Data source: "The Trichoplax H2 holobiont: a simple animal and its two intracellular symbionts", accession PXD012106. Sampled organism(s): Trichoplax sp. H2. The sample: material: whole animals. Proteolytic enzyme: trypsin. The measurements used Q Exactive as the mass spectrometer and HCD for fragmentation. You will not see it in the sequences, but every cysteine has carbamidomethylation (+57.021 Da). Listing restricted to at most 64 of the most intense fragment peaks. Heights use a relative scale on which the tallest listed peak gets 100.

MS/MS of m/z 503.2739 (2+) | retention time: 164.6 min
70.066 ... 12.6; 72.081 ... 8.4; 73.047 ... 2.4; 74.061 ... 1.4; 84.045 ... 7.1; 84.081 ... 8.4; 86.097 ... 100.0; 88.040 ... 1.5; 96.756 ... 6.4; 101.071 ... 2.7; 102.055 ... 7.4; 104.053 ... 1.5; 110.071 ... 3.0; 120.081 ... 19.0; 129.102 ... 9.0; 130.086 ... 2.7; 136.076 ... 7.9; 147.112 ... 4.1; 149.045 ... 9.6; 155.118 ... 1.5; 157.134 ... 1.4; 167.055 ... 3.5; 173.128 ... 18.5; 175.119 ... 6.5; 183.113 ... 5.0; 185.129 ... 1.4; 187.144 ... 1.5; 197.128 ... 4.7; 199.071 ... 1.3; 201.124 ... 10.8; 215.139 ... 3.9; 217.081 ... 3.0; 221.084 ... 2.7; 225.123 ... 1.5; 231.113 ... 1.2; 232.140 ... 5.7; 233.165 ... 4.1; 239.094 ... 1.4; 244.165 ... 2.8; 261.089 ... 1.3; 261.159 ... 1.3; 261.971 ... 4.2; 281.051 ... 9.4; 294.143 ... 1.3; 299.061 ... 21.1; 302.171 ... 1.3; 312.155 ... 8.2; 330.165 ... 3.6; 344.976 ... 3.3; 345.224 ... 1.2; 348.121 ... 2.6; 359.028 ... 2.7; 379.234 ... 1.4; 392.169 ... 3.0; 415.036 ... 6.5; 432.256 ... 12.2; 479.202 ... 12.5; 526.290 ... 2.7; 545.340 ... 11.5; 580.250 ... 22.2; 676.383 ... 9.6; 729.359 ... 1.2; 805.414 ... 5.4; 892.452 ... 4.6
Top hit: LSEMLSLGR
Conf.: 99%
Other contenders: none
Modified residues: none; Chemical formula: C42H76N12O14S; Mass error: +0.8 ppm; Matched intensity: 49%; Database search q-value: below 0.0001; Source protein: Angiotensin-converting enzyme (TRIADDRAFT_37492, B3RUA8)
Ion assignments:
84.045  imm E-H2O
86.097  imm L/I
102.055  imm E
104.053  imm M
173.128  a2
175.119  y1
183.113  b2-H2O
199.071  int. SE-H2O
201.124  b2
217.081  int. SE
232.140  y2
261.089  int. EM
302.171  a3
312.155  b3-H2O
330.165  b3
345.224  y3
348.121  int. SEM
432.256  y4
545.340  y5
676.383  y6
892.452  y8